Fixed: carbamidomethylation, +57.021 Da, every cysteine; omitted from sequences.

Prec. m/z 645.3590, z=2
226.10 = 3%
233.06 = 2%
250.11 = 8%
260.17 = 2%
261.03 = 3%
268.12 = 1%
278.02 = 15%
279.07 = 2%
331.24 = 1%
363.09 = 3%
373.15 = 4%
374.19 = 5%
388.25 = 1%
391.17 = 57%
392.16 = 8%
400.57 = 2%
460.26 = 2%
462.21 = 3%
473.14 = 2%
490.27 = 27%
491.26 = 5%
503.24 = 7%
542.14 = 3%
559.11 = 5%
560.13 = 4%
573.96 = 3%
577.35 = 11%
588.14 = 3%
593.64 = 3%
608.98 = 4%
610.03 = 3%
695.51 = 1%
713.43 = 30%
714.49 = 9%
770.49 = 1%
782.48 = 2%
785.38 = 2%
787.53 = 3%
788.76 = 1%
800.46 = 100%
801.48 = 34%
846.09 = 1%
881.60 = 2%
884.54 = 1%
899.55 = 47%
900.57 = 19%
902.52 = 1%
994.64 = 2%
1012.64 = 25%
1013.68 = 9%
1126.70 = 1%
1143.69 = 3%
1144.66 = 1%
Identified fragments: 250.11: a2, 261.03: b2-NH3, 278.02: b2, 331.24: y3, 363.09: a3, 373.15: b3-H2O, 374.19: b3-NH3, 388.25: y4, 391.17: b3, 392.16: b3 M+1, 462.21: a4, 473.14: b4-NH3, 490.27: b4, 491.26: b4 M+1, 503.24: y5, 577.35: b5, 713.43: y7, 714.49: y7 M+1, 782.48: y8-H2O, 787.53: b7, 800.46: y8, 801.48: y8 M+1, 881.60: y9-H2O, 899.55: y9, 900.57: y9 M+1, 902.52: b8, 994.64: y10-H2O, 1012.64: y10, 1013.68: y10 M+1, 1143.69: b11, 1144.66: b11 M+1
Peptide call: NYLVSPIN[Deamidated]GALK
Certainty: near certain
Could also be: none in contention
Modified residues: deamidation on N8
Formula: C59H96N14O18
Calculated monoisotopic mass: 1288.7027 Da
Error: +0.6 ppm
Intensity explained: 90%
Cleavages seen: 8 of 11
Order taken from the database: N1-Y2, P6-I7, A10-L11

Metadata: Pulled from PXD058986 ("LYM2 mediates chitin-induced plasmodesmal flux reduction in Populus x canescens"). Derived from Populus tremula x Populus alba. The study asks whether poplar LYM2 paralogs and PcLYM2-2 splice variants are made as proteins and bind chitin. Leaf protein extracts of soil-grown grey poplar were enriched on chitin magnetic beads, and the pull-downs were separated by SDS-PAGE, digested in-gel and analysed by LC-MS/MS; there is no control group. Cleaved with trypsin. Note that the instrument was LTQ Orbitrap Velos. The fragment scans are low resolution (about ±0.5 m/z).